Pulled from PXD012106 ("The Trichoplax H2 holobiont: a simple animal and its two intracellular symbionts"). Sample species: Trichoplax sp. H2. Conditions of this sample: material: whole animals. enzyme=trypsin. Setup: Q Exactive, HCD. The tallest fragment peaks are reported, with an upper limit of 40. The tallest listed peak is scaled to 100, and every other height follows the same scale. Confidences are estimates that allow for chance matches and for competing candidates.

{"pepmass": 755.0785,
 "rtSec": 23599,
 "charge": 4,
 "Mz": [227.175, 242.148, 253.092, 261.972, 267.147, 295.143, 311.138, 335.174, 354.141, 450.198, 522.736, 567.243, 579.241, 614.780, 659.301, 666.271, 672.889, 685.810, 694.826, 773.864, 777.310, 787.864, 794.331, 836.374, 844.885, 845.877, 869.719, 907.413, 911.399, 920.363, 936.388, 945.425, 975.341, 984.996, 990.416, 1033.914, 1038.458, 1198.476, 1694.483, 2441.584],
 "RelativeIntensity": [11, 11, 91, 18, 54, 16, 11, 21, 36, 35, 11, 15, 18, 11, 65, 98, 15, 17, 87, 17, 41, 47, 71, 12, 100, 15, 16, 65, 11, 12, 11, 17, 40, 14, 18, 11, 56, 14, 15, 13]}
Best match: DHTVDEGLEHIAAWNMC(cam)MLQSEDMGK (confident)
Modifications: carbamidomethylation on C17 | Elemental formula: C125H193N35O44S4 | Theoretical neutral mass: 3016.2823 Da | Mass error: +0.8 ppm | Bond coverage: 15 of 25 | Neutral mass: 3016.285 Da | Order not shown by the fragments: D1-H2, V4-H10, I11-A12, M24-K26
Peak assignments:
335.174: y3
450.198: y4
579.241: y5
666.271: y6
794.331: y7
907.413: y8
1038.458: y9
1198.476: y10
253.092: b2
354.141: b3
567.243: b10++
659.301: b12++
694.826: b13++
787.864: b14++
844.885: b15++
990.416: b17++
777.310: y7-NH3
614.780: b11-H2O++
685.810: b13-H2O++
836.374: b15-NH3++
242.148: LQ internal